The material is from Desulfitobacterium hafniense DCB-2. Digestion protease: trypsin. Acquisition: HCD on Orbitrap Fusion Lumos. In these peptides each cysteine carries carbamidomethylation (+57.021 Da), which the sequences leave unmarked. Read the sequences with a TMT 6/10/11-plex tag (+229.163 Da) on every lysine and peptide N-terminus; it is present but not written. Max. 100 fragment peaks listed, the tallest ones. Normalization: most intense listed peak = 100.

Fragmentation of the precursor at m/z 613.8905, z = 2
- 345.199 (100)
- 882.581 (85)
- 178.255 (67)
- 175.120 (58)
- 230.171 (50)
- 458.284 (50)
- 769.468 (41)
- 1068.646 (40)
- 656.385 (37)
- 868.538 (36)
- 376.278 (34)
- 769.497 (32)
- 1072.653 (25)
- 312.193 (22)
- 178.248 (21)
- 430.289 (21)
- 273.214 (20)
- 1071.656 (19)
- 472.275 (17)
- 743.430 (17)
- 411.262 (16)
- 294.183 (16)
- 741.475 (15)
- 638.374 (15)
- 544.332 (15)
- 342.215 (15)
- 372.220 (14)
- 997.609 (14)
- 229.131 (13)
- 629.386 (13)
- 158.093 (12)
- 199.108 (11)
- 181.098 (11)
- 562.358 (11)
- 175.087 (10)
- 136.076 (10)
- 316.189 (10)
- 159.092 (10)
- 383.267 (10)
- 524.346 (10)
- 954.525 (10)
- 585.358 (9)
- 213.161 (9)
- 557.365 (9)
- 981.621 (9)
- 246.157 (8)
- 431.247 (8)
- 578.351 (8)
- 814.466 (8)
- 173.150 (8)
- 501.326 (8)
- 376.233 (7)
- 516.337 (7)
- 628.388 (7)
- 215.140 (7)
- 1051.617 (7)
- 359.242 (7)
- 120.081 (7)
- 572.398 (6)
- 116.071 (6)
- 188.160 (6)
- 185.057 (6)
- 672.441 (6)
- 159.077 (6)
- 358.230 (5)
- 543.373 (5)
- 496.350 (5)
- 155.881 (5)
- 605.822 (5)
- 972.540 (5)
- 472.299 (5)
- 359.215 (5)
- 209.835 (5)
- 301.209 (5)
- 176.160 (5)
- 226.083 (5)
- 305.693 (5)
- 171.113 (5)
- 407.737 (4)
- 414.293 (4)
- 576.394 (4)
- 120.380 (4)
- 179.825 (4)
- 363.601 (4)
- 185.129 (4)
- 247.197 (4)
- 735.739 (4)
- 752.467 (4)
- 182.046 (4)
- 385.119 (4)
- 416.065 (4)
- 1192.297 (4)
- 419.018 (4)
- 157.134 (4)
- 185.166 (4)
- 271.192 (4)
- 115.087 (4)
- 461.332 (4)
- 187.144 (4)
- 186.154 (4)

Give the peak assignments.
345.199 b1 | 882.581 y8 | 175.120 y1 | 230.171 intact tag | 458.284 b2 | 769.468 b5 | 656.385 b4 | 868.538 b6 | 769.497 y7 | 312.193 internal IPT | 430.289 a2 | 411.262 internal PTLV | 294.183 internal IPT-H2O | 741.475 a5 | 638.374 b4-H2O | 342.215 y3-NH3 | 229.131 y2-NH3 | 158.093 y1-NH3 | 524.346 internal PTLVL | 981.621 b7 | 246.157 y2 | 628.388 a4 | 359.242 y3 | 672.441 y6 | 752.467 y7-NH3

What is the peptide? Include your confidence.
DIPTLVLAR
Estimated probability: 99%
Close rivals: -

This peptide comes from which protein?
Transcriptional regulator, TetR family (Dhaf_1118, B8FZV4), residues 154 to 162.

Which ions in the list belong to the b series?
b1, b2, b4, b5, b6 and b7.